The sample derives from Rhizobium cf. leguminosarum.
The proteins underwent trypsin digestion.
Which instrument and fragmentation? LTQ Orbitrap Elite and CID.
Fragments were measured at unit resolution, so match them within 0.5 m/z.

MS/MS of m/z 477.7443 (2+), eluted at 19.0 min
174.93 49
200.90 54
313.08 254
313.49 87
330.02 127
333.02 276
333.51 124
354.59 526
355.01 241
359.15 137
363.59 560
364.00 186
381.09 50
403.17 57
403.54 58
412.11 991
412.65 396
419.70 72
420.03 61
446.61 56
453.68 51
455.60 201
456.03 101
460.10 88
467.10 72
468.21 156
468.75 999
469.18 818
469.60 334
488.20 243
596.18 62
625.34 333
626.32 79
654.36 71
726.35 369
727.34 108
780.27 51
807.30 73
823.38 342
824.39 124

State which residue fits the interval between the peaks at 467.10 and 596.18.
The step is 129.08; glutamate (E) has residue mass 129.04 and matches it.

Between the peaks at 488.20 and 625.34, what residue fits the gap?
That is a gap of 137.14, so it matches histidine (H) (residue mass 137.06).

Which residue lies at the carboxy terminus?
That is arginine (R).

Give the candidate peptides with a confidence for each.
* MPTHEIAR (99%)

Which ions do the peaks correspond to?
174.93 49 y1
200.90 54 a2
313.08 254 y5^2 or b3-NH3
313.49 87 ?
330.02 127 b3
333.02 276 ?
333.51 124 ?
354.59 526 ?
355.01 241 ?
359.15 137 y3
363.59 560 y6^2
364.00 186 ?
381.09 50 ?
403.17 57 y7-H2O^2
403.54 58 ?
412.11 991 y7^2
412.65 396 ?
419.70 72 ?
420.03 61 ?
446.61 56 ?
453.68 51 ?
455.60 201 ?
456.03 101 ?
460.10 88 ?
467.10 72 b4
468.21 156 ?
468.75 999 precursor-H2O^2
469.18 818 ?
469.60 334 ?
488.20 243 y4
596.18 62 b5
625.34 333 y5
626.32 79 y5 13C
654.36 71 ?
726.35 369 y6
727.34 108 y6 13C
780.27 51 b7
807.30 73 ?
823.38 342 y7
824.39 124 y7 13C

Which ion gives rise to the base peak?
The peak at m/z 468.75 belongs to precursor-H2O^2, i.e. the whole peptide after loss of water.